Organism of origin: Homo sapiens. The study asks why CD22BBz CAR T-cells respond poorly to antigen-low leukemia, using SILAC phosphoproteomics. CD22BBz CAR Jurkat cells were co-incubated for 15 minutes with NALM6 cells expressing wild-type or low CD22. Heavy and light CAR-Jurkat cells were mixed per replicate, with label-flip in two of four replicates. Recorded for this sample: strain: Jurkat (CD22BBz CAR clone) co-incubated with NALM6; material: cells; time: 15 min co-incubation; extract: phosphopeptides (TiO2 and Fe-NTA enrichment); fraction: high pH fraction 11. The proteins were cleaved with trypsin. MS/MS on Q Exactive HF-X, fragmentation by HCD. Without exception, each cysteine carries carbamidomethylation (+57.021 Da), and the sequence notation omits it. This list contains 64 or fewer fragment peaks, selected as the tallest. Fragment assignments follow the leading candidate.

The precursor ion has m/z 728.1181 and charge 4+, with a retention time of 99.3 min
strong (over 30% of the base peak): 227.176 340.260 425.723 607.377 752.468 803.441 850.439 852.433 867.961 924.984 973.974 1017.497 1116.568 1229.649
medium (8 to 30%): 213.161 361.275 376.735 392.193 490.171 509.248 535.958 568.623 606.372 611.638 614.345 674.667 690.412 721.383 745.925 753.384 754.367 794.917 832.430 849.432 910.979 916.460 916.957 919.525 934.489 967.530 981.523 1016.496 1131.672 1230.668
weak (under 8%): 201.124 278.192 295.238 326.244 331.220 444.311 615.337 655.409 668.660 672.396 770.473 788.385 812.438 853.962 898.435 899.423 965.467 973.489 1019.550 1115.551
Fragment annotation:
- 361.275: y3 +PLK[+4.0251]
- 753.384: y6 +PNT[+79.9663]
- 850.439: y7 +P
- 425.723: y7++
- 916.460: y23+++
- 721.383: b12++
- 794.917: b13++ +F
- 852.433: b14++ +D
- 568.623: b14+++
- 916.957: b15++ +E
- 611.638: b15+++
- 973.974: b16++ +N
- 444.311: y4-H3PO4
- 655.409: y6-H3PO4
- 752.468: y7-H3PO4
- 832.430: y7-H2O
- 376.735: y7-H3PO4++
- 331.220: b3-H3PO4
- 672.396: b12-H3PO4++
- 745.925: b13-H3PO4++
- 803.441: b14-H3PO4++
- 867.961: b15-H3PO4++
- 924.984: b16-H3PO4++
- 965.467: b16-NH3++
- 981.523: b17-H3PO4++
- 490.171: internal PPNT[+79.9663]
First choice: R[+6.0201]VS[+79.9663]FGGHLR[+6.0201]PELFDENLPPNT[+79.9663]PLK[+4.0251] (confidence 99%)
Molecular formula: C112[13C]12H191[2H]4N35O41P2
Calculated monoisotopic mass: 2908.4379 Da
Precursor error: +1.9 ppm
Bonds covered: 9 of 23
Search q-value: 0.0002
Precursor neutral mass: 2908.443 Da